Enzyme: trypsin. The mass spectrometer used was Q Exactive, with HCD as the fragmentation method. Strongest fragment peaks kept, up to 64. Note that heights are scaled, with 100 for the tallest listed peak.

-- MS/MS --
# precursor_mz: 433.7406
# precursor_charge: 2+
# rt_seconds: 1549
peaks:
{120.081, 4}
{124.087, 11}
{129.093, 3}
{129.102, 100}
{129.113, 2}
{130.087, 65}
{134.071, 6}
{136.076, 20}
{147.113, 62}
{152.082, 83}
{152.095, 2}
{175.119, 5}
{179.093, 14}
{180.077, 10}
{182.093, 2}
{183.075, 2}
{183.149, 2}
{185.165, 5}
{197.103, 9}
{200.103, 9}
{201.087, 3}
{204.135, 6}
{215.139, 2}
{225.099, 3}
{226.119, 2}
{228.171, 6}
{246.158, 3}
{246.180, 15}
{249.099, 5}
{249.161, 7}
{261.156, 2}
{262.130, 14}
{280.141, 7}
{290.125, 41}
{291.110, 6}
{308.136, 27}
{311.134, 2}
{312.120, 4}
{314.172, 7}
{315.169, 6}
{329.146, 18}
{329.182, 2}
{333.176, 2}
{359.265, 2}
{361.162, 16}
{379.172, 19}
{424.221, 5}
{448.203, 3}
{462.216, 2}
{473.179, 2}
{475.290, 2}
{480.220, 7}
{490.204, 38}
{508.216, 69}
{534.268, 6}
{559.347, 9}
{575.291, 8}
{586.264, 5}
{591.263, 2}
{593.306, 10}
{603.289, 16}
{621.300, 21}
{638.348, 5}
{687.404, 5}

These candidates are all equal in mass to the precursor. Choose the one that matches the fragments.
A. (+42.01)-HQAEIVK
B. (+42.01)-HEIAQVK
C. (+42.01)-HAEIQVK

(A)
b and y ions matched: 10 for A, 5 for B and 5 for C.

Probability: 0.90
Peaks accounted for:
* 129.102 = y1-H2O
* 130.087 = y1-NH3
* 147.113 = y1
* 152.082 = a1
* 180.077 = b1
* 183.075 = int. AE-H2O
* 200.103 = int. QA
* 201.087 = int. AE
* 228.171 = y2-H2O
* 246.180 = y2
* 280.141 = a2
* 290.125 = b2-H2O
* 291.110 = b2-NH3
* 308.136 = b2
* 311.134 = int. QAE-H2O
* 314.172 = int. AEI
* 329.146 = int. QAE
* 359.265 = y3
* 361.162 = b3-H2O
* 379.172 = b3
* 480.220 = a4
* 490.204 = b4-H2O
* 508.216 = b4
* 559.347 = y5
* 593.306 = a5
* 603.289 = b5-H2O
* 621.300 = b5
* 687.404 = y6